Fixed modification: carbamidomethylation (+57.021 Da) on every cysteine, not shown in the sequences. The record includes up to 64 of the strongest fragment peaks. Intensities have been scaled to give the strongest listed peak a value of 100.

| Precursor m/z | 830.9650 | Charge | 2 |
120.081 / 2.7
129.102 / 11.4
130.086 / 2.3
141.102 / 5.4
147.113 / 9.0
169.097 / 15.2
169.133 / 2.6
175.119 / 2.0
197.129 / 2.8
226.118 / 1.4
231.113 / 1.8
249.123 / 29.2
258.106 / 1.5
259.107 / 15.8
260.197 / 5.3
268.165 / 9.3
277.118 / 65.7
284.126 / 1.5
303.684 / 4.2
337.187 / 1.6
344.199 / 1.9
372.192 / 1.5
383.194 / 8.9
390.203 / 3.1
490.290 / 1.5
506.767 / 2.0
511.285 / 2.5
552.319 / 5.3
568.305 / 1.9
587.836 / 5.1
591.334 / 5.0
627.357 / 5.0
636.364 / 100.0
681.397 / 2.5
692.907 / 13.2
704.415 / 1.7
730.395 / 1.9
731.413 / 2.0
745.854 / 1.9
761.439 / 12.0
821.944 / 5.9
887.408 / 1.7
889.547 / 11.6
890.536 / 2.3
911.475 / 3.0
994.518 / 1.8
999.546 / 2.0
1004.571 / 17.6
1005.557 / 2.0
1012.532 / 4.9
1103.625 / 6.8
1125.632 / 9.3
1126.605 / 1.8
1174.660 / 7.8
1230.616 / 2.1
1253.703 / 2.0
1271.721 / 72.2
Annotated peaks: [(120.08, "imm. F"), (129.10, "y1-18"), (130.09, "y1-17"), (141.10, "internal-PA-28"), (147.11, "y1"), (169.10, "internal-PA"), (249.12, "a2"), (259.11, "b2-18"), (260.20, "y2"), (268.17, "internal-PAV"), (277.12, "b2"), (372.19, "b3-18"), (383.19, "internal-PAVD"), (390.20, "b3"), (490.29, "y4"), (511.29, "internal-PAVDK"), (552.32, "y10^2+"), (568.31, "internal-PAVDKG"), (587.84, "y11^2+"), (591.33, "y5"), (627.36, "y12-18^2+"), (636.36, "y12^2+"), (692.91, "y13^2+"), (704.42, "y6"), (761.44, "y7"), (1004.57, "y9"), (1103.63, "y10"), (1174.66, "y11"), (1253.70, "y12-18"), (1271.72, "y12")]
Hits:
1. EFIPAVDKGITETLK: 99%
PTMs: none | Elemental formula: C76H125N17O24 | Calculated mass: 1659.9083 Da | Error: +4.3 ppm | Matched intensity: 85% | Cleavages seen: 11 of 14 | Source protein: Elongation factor G (fusA, A0A1B4PUI5) | Residues whose order the peaks leave open: E1-F2, D7-K8, E12-T13

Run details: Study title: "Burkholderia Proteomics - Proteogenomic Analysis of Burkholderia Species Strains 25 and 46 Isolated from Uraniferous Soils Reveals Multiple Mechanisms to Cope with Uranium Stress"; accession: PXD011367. The origin of the sample is Burkholderia sp. H5.7(2011). Sample conditions: strain: SRS-46; genome: SAMN08567954; material: cells; treatment: uranyl nitrate; dose: 1000 µM uranium; time: 1 day; medium: 4 M medium with 0.04% yeast extract. The protease used was trypsin. Recorded on Q Exactive.